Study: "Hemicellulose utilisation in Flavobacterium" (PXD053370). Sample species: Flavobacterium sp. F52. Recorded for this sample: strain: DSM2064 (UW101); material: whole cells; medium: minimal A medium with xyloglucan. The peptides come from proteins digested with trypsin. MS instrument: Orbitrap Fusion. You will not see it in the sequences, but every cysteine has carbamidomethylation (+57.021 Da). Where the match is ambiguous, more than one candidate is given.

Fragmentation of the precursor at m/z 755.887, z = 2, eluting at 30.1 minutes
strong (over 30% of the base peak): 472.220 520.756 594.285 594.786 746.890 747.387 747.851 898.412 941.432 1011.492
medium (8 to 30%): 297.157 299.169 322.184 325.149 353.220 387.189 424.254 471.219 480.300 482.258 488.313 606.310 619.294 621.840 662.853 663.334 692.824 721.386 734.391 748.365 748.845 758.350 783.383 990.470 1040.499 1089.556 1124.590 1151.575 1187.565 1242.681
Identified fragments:
387.19 b4
482.26 b5-H2O
606.31 y10++
662.85 y11++
746.89 prec-H2O++
747.39 prec-H2O++ M+1
783.38 y6
898.41 y7
1011.49 y8
1124.59 y9
Potential peptides:
- EGLSILDYDKTEK (0.99)
Modified residues: none
Molecular formula: C66H107N15O25
Theoretical neutral mass: 1509.7563 Da
Explained intensity: 41%
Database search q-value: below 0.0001
Order not shown by the fragments: E1-G2, Y8-K13